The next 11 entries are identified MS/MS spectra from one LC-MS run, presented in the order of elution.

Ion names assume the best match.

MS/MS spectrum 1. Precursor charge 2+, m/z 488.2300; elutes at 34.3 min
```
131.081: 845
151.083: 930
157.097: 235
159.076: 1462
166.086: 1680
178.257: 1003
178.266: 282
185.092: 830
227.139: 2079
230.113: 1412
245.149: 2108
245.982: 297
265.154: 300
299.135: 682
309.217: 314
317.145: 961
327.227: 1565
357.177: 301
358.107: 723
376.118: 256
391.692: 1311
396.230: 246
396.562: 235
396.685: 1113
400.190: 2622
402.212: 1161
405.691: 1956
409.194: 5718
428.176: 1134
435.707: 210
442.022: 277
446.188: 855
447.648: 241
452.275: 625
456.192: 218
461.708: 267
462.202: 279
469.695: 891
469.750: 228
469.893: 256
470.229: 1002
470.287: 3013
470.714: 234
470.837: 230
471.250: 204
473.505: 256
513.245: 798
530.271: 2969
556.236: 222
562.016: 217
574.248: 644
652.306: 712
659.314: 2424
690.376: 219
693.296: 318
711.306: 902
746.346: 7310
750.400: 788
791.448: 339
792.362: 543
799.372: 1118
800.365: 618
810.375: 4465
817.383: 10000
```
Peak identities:
166.086  y_1 +F
265.154  y_2 +V
402.212  y_3 +H
530.271  y_4 +Q
659.314  y_5 +E
746.346  y_6 +S
817.383  y_7 +A
409.194  y_7(2+)
159.076  b_2 +SA
230.113  b_3 +A
317.145  b_4 +S
446.188  b_5 +E
574.248  b_6 +Q
711.306  b_7 +H
810.375  b_8 +V
405.691  b_8(2+)
513.245  y_4-17
799.372  y_7-18
400.190  y_7-18(2+)
435.707  y_8-18(2+)
299.135  b_4-18
428.176  b_5-18
556.236  b_6-18
693.296  b_7-18
792.362  b_8-18
396.685  b_8-18(2+)
131.081  a_2
Likeliest peptide: SAASEQHVF
Estimated confidence: near certain
Alternatives: -

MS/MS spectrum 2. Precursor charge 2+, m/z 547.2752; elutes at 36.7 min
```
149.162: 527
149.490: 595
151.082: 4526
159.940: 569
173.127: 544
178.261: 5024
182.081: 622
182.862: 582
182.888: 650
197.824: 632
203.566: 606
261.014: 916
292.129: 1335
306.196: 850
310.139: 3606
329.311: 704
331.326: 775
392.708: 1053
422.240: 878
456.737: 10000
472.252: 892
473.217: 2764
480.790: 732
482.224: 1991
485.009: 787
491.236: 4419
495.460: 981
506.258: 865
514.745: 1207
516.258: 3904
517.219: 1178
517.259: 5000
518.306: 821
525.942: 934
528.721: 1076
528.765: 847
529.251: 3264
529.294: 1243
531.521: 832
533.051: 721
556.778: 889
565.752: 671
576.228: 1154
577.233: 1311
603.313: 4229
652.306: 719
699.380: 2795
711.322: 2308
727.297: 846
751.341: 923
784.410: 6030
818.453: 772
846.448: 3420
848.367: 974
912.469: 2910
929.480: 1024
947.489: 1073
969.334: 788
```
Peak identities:
182.081  y_1 +Y
310.139  y_2 +Q
506.258  y_4 +PV
603.313  y_5 +P
491.236  b_4
784.410  b_7 +PPV
392.708  b_7(2+)
912.469  b_8 +Q
456.737  b_8(2+)
292.129  y_2-18
422.240  internal QPPV
Likeliest peptide: HPQQPPVQY
Estimated confidence: near certain
Alternatives: -

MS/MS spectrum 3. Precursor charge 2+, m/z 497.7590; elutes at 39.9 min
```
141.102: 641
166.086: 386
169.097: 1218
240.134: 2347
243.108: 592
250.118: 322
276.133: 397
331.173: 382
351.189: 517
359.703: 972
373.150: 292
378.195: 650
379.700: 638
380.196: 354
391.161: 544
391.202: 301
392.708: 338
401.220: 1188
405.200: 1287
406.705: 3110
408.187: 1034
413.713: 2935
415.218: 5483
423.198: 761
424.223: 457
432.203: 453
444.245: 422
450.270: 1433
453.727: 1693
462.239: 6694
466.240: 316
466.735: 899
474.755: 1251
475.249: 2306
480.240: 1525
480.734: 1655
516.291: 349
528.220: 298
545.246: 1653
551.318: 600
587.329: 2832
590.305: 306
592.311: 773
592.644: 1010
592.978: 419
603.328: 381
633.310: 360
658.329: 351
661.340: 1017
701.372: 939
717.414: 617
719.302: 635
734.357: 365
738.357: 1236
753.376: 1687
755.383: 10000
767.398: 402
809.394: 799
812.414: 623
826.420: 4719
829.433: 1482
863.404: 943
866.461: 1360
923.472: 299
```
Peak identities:
166.086  y_1 +F
408.187  y_3 +NQ
545.246  y_4 +H
658.329  y_5 +I
755.383  y_6 +P
378.195  y_6(2+)
826.420  y_7 +A
413.713  y_7(2+)
923.472  y_8 +P
462.239  y_8(2+)
169.097  b_2 +AP
240.134  b_3 +A
450.270  b_5 +PI
587.329  b_6 +H
701.372  b_7 +N
351.189  b_7(2+)
829.433  b_8 +Q
415.218  b_8(2+)
276.133  y_2-18
391.161  y_3-17
528.220  y_4-17
738.357  y_6-17
809.394  y_7-17
405.200  y_7-17(2+)
453.727  y_8-17(2+)
406.705  b_8-17(2+)
141.102  a_2
243.108  internal NQ
516.291  internal PAPIH
590.305  internal PIHNQ
Likeliest peptide: APAPIHNQF
Estimated confidence: near certain
Alternatives: -

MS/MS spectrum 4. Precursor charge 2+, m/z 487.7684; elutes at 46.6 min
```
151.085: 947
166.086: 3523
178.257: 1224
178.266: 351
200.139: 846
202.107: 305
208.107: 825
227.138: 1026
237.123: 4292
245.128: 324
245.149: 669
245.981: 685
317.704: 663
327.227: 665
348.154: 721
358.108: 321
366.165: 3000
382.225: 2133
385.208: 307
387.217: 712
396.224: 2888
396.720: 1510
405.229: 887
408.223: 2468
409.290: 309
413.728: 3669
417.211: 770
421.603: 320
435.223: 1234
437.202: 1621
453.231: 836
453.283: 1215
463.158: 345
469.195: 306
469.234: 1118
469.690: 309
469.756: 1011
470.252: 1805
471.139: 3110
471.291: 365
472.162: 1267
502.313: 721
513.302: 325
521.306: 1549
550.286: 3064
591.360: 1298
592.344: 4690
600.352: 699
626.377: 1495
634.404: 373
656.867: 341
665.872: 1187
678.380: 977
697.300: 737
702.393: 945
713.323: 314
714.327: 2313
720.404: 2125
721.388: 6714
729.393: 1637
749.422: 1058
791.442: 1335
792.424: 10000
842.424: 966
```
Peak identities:
166.086  y_1 +F
237.123  y_2 +A
366.165  y_3 +E
437.202  y_4 +A
550.286  y_5 +L
678.380  y_6 +K
749.422  y_7 +A
405.229  b_8(2+)
348.154  y_3-18
208.107  b_2-18
408.223  b_4-17
521.306  b_5-17
591.360  b_6-18
592.344  b_6-17
720.404  b_7-18
721.388  b_7-17
791.442  b_8-18
792.424  b_8-17
396.224  b_8-18(2+)
396.720  b_8-17(2+)
200.139  internal AK
385.208  internal LAEA
Likeliest peptide: QPAKLAEAF
Estimated confidence: near certain
Alternatives: -

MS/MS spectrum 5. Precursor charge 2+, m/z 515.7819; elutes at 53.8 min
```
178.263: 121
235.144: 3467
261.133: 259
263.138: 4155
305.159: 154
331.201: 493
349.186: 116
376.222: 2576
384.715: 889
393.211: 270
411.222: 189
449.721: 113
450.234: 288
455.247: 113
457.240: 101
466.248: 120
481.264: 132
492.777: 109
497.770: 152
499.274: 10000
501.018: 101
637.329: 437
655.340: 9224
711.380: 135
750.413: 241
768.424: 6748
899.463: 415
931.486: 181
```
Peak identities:
457.240  y_4
655.340  y_6 +PT
768.424  y_7 +L
384.715  y_7(2+)
931.486  y_8 +Y
466.248  y_8(2+)
263.138  b_2 +VY
376.222  b_3 +L
711.380  b_6 +PTH
899.463  b_8 +TS
450.234  b_8(2+)
637.329  y_6-18
750.413  y_7-18
235.144  a_2
Likeliest peptide: VYLPTHTSL
Estimated confidence: near certain
Alternatives: -

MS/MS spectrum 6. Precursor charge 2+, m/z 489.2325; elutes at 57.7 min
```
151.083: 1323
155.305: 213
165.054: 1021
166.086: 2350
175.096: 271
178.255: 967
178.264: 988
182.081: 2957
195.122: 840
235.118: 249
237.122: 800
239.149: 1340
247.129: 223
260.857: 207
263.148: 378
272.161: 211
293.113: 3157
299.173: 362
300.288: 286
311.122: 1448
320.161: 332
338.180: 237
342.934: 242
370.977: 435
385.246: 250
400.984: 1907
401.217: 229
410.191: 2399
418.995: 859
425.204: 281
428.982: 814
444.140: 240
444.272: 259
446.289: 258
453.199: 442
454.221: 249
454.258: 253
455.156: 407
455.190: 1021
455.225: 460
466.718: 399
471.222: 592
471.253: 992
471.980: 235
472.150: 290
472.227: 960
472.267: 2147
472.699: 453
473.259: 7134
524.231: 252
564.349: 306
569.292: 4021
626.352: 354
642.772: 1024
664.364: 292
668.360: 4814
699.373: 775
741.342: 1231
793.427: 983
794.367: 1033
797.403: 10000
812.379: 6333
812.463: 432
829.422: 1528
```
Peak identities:
166.086  y_1 +F
237.122  y_2 +A
453.199  y_4 +SE
524.231  y_5 +A
454.221  b_4
741.342  b_7 +ASE
812.379  b_8 +A
794.367  b_8-18
Likeliest peptide: EPLNASEAF
Estimated confidence: very likely
Alternatives: -

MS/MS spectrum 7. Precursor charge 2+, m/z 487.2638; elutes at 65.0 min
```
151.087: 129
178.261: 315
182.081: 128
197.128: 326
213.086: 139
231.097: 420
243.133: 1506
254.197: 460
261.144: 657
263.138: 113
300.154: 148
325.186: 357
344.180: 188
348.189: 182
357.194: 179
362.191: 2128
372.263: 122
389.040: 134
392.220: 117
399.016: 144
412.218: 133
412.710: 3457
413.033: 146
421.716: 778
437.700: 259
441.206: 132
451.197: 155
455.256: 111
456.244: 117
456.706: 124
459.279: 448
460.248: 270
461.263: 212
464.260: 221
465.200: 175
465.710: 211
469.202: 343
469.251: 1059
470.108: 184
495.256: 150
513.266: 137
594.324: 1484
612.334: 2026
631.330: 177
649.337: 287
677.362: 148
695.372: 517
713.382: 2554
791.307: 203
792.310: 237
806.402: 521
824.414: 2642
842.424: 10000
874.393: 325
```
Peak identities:
261.144  y_2 +EL
362.191  y_3 +T
461.263  y_4 +V
649.337  y_6 +ST
325.186  b_3 +NPI
412.218  b_4 +S
513.266  b_5 +T
612.334  b_6 +V
713.382  b_7 +T
842.424  b_8 +E
243.133  y_2-18
344.180  y_3-18
631.330  y_6-18
495.256  b_5-18
594.324  b_6-18
695.372  b_7-18
824.414  b_8-18
213.086  internal TE-18
231.097  internal TE
Likeliest peptide: NPISTVTEL
Estimated confidence: very likely
Alternatives: -

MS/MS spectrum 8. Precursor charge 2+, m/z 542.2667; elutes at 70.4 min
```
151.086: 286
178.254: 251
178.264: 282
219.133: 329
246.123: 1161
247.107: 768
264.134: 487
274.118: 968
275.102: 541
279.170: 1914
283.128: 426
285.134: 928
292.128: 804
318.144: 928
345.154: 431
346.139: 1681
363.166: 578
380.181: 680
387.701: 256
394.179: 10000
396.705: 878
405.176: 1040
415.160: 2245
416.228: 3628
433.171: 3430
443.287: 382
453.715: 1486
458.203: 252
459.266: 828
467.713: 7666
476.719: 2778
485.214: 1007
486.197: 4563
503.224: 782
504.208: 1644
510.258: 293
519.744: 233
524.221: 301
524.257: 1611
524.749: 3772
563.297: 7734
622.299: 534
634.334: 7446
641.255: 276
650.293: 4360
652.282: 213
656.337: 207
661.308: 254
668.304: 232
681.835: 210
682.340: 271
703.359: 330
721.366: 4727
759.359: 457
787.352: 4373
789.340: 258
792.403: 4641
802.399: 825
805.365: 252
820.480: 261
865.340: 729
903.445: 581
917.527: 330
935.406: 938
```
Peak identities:
279.170  y_2 +FL
416.228  y_3 +H
563.297  y_4 +F
634.334  y_5 +A
721.366  y_6 +S
792.403  y_7 +A
396.705  y_7(2+)
292.128  b_2 +QY
363.166  b_3 +A
668.304  b_6 +SAF
805.365  b_7 +H
476.719  b_8(2+) +F
703.359  y_6-18
387.701  y_7-18(2+)
274.118  b_2-18
275.102  b_2-17
345.154  b_3-18
346.139  b_3-17
433.171  b_4-17
503.224  b_5-18
504.208  b_5-17
650.293  b_6-18
787.352  b_7-18
394.179  b_7-18(2+)
935.406  b_8-17
467.713  b_8-18(2+)
264.134  a_2
285.134  internal FH
Likeliest peptide: QYASAFHFL
Estimated confidence: near certain
Alternatives: -

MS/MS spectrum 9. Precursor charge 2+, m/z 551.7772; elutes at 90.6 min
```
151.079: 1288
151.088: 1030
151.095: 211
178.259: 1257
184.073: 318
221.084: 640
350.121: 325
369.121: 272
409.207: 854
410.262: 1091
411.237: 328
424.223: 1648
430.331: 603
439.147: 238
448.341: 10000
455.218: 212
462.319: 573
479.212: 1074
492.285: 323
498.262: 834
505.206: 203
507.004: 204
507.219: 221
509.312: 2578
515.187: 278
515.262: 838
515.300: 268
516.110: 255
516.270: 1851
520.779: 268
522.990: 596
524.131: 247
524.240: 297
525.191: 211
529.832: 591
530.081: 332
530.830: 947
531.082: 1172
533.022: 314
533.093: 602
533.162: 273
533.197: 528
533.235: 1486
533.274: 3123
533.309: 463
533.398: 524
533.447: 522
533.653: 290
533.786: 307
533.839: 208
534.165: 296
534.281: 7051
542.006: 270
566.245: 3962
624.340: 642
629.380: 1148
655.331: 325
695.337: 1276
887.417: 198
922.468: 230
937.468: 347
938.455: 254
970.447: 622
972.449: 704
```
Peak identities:
479.212  y_4
566.245  y_5 +S
424.223  b_3 +FYL
624.340  b_5 +IS
937.468  b_8 +PSE
Likeliest peptide: FYLISPSEF
Estimated confidence: very likely
Alternatives: -

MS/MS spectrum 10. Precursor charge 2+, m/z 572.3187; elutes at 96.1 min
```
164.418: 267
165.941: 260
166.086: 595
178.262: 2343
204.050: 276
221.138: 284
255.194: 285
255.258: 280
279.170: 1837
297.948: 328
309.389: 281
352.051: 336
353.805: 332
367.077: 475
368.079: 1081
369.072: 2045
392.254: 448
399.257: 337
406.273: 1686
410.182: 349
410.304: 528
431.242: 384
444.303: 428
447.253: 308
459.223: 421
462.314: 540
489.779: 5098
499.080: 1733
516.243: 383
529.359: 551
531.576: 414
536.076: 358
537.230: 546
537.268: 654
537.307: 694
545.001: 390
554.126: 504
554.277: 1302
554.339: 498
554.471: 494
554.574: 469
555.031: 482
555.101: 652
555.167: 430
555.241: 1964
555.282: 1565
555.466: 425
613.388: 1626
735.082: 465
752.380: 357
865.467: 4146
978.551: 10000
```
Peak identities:
166.086  y_1 +F
279.170  y_2 +L
392.254  y_3 +L
554.277  b_5
752.380  b_7 +PT
865.467  b_8 +L
978.551  b_9 +L
Likeliest peptide: IPLDDPTLLF
Estimated confidence: very likely
Alternatives: -

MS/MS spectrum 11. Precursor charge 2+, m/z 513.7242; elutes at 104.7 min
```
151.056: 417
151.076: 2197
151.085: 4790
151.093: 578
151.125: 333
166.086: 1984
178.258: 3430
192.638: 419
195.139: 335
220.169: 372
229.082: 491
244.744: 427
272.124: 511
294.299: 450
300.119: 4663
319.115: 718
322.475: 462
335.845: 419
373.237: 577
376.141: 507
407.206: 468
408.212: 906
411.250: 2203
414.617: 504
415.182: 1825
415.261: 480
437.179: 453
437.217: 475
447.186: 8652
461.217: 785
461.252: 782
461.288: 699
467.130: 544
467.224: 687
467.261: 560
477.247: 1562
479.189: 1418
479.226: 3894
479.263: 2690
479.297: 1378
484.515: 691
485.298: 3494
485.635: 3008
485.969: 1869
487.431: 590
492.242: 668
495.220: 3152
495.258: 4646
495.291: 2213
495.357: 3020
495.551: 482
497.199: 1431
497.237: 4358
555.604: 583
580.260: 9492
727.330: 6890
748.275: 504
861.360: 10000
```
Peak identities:
166.086  y_1 +F
408.212  y_3 +EL
580.260  y_5 +GD
727.330  y_6 +F
229.082  b_2 +[+42.0106]-AD
300.119  b_3 +A
447.186  b_4 +F
748.275  b_7 +GDE
861.360  b_8 +L
272.124  a_3
415.182  internal GDEL
Likeliest peptide: [+42.0106]-ADAFGDELF
Estimated confidence: near certain
Alternatives: -

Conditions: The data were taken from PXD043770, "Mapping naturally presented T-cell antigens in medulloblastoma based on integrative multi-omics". Species of origin: Homo sapiens. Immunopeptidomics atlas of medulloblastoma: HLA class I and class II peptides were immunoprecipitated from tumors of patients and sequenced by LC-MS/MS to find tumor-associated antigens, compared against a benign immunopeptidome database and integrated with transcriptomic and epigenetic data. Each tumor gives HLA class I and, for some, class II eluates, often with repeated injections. Tissue lysed in CHAPS buffer; HLA-I (W6/32) and HLA-II (Tü39/L243) immunoaffinity purification, TFA elution, ultrafiltration; some ZipTip C18 desalted, others direct injection; label-free DDA on Orbitrap Fusion Lumos. The sample: material: brain tumor tissue; clinical group: medulloblastoma; extract: HLA class I immunoprecipitation (W6/32). Protease digestion: not performed. Mass spectrometer Orbitrap Fusion Lumos, fragmentation CID.